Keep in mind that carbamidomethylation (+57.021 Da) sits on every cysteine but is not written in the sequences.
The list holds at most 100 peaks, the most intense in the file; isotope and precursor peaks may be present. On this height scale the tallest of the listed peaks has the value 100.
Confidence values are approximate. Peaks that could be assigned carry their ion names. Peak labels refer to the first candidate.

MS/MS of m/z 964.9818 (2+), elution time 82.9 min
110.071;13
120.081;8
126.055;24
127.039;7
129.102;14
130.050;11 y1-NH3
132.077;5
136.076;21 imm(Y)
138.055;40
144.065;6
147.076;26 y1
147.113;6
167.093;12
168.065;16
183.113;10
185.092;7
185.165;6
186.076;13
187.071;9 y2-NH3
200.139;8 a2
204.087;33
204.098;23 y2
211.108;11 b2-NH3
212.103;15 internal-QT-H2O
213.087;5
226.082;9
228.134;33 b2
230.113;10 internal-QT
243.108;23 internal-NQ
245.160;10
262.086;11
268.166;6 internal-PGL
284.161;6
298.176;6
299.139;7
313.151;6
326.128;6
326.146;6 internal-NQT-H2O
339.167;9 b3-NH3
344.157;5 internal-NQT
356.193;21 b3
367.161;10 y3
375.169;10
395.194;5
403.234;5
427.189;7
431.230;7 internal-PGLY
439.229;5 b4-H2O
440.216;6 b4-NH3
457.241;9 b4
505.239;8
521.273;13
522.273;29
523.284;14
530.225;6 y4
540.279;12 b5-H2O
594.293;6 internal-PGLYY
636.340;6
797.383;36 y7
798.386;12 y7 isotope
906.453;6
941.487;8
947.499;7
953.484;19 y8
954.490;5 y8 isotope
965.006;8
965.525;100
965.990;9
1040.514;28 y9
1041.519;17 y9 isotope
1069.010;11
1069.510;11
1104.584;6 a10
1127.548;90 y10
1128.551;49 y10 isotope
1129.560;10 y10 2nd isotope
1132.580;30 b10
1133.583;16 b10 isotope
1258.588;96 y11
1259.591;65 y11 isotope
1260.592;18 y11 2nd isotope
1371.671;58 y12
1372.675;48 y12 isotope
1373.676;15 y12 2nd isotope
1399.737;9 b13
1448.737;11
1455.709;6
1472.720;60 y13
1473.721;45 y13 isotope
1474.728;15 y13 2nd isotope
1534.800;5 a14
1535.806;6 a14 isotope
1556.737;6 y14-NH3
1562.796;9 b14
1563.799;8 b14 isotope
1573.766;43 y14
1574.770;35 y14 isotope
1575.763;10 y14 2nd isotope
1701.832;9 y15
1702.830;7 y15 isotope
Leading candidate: LNQTTLMSSRPGLYYGQ
Reliability: high
Also possible: nothing close
Modified residues: none | Theoretical neutral mass: 1927.9462 Da | Matched intensity: 68% | Precursor neutral mass: 1927.949 Da | Order taken from the database: L1-N2, P11-L13

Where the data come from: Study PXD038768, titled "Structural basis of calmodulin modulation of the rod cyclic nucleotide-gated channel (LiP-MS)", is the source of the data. Organism: Bos taurus. Sample details: material: rod outer segment membranes. Proteins were proteolysed with trypsin. Recorded with HCD fragmentation (instrument: Orbitrap Exploris 480).